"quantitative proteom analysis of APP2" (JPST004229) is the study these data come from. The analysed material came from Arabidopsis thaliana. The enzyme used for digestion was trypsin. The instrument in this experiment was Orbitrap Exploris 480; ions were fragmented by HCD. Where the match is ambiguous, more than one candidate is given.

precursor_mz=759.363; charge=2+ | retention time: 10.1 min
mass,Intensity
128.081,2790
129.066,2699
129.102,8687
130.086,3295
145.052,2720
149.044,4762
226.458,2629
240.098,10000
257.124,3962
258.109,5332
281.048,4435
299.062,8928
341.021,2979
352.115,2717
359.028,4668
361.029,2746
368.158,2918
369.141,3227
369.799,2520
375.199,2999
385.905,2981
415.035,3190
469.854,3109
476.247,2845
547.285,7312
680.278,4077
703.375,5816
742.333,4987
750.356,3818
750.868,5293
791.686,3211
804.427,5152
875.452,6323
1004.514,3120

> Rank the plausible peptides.
QQEQEATGVATNNK, high

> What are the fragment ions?
375.199: y3
476.247: y4
547.285: y5
703.375: y7
804.427: y8
875.452: y9
1004.514: y10
257.124: b2
129.102: y1-H2O
130.086: y1-NH3
240.098: b2-NH3
368.158: b3-H2O
369.141: b3-NH3
750.356: parent-H2O^2
258.109: int(QE)